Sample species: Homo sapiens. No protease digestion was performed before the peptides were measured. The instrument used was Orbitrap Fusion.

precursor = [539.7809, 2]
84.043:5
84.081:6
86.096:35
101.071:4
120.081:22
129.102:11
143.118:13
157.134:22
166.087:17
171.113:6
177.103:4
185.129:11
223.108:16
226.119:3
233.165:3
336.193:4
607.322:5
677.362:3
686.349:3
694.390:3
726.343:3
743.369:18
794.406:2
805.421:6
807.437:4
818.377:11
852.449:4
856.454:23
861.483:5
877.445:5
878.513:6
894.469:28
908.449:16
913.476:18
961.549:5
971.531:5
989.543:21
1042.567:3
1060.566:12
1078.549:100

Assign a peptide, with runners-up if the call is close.
GLNKDSQLGF (confident)

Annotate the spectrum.
84.043 = immonium Q-17, 84.081 = immonium K-17, 86.096 = immonium L/I, 101.071 = immonium Q, 120.081 = immonium F, 143.118 = a2, 166.087 = y1, 171.113 = b2, 223.108 = y2, 336.193 = y3, 726.343 = b7-17, 743.369 = b7, 794.406 = y7, 856.454 = b8, 908.449 = y8, 913.476 = b9, 1078.549 = precursor
Likely co-fragmented peptide: ALSSLKNFQA, charge 2, m/z 539.80; its peaks: 185.129 = b2, 607.322 = y5, 807.437 = y7, 861.483 = b8, 894.469 = y8, 989.543 = b9